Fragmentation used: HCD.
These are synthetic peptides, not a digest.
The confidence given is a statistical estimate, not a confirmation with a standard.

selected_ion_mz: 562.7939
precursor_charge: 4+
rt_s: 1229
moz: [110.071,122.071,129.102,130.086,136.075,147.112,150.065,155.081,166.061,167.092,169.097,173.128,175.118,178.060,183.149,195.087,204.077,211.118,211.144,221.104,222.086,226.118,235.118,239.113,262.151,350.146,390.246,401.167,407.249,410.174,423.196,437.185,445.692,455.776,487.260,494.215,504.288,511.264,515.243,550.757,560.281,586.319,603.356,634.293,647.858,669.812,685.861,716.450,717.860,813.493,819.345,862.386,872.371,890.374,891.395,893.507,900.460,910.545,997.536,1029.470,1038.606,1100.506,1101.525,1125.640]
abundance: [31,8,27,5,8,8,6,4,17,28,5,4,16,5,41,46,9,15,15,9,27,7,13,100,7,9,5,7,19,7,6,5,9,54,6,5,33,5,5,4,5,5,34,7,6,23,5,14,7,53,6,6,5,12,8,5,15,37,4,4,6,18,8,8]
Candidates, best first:
#1 THPLPHDSHTSGAPPLVNKSR | high
Modifications: none; Formula: C97H154N32O30; Calculated monoisotopic mass: 2247.1509 Da; Share of listed intensity explained: 61%; Bond coverage: 12 of 20; Residues the ladder does not order: T1-H2, P3-L4, P5-T10, P15-L16
Ion assignments: {"y1": 175.118, "y2": 262.151, "y3": 390.246, "y4": 504.288, "y5": 603.356, "y7": 813.493, "y7^2": 407.249, "y8": 910.545, "y8^2": 455.776, "y10": 1038.606, "y11": 1125.640, "y17^2": 900.460, "b2": 239.113, "b12^2": 634.293, "b12^3": 423.196, "b13^2": 669.812, "y4-NH3": 487.260, "b2-H2O": 221.104, "a2": 211.118, "internal AP": 169.097, "internal PL-CO": 183.149, "internal PL": 211.144, "internal GAP": 226.118, "internal HP": 235.118, "internal PHD": 350.146, "internal PLPHD": 560.281, "imm. H": 110.071}